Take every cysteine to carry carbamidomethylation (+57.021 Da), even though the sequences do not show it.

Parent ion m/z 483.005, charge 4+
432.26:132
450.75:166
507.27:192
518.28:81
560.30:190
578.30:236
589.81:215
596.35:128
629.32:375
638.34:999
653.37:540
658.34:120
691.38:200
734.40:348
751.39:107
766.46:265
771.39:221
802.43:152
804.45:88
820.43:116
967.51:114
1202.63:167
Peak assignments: 578.30 y4+ | 691.38 y5+ | 820.43 y6+ | 967.51 y7+ | 589.81 y9++ | 638.34 y10++ | 751.39 b7+ | 560.30 y4-H2O+ | 802.43 y6-H2O+ | 629.32 y10-H2O++
Candidate sequences:
1. GIEKPEPPNFEIGW[Dioxidation]KR: tentative
Measured neutral mass: 1927.991 Da

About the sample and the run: Species sampled: Arabidopsis thaliana. The sample: material: rosette leaf, StrepTactin affinity eluate. Protein cleavage by trypsin. Instrument: Q Exactive.